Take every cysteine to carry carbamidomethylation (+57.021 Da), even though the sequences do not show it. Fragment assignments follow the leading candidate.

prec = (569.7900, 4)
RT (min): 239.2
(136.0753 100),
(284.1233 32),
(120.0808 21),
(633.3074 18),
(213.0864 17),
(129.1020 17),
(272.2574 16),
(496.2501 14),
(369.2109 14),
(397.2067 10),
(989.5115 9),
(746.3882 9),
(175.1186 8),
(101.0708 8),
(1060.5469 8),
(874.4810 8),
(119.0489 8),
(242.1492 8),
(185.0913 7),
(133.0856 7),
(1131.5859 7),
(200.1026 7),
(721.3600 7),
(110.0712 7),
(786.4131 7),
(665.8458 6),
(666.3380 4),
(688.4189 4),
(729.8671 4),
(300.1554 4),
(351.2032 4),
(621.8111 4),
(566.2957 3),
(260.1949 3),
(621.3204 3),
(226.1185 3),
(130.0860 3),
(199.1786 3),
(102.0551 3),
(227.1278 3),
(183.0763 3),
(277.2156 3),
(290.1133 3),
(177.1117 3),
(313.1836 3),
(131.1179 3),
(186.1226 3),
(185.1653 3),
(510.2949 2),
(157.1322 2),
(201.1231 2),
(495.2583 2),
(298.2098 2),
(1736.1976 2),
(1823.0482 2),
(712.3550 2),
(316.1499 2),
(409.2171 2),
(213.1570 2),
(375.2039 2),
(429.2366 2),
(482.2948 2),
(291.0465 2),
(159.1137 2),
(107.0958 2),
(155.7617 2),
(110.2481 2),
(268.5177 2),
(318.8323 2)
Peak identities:
- 101.0708: imm. Q
- 110.0712: imm. H
- 120.0808: imm. F
- 136.0753: imm. Y
- 175.1186: y1
- 185.0913: PD-CO internal
- 200.1026: QA internal
- 213.0864: PD internal
- 242.1492: LQ internal
- 284.1233: PDA internal
- 290.1133: b3-H2O
- 298.2098: AIL internal
- 300.1554: DAI internal
- 313.1836: LQA internal
- 397.2067: PDAI internal
- 409.2171: y3
- 429.2366: y7-NH3^2+
- 495.2583: y8^2+
- 496.2501: y4
- 566.2957: y10^2+
- 621.3204: y11-H2O^2+
- 621.8111: y11-NH3^2+
- 633.3074: y5
- 665.8458: y12^2+
- 721.3600: y13-NH3^2+
- 729.8671: y13^2+
- 746.3882: y6
- 786.4131: y14^2+
- 874.4810: y7
- 989.5115: y8
- 1060.5469: y9
- 1131.5859: y10
Peptide call: GSYPDAILQAQAADKIHSSFR isolated at M+1
Reliability: 90%
Modified residues: none
Theoretical neutral mass: 2274.1393 Da
Share of listed intensity explained: 71%
Protein match: Plasminogen activator inhibitor 2 (SERPINB2, P05120)
Residues: 88-108
Protein's organism: Homo sapiens

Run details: Sample species: Homo sapiens. Conditions of this sample: material: primary fibroblasts; treatment: interleukin 1-beta; extract: cytoplasmic fraction; method: Q Exactive, data-dependent, label-free. Proteolytic enzyme: trypsin. Fragment ions were generated by HCD.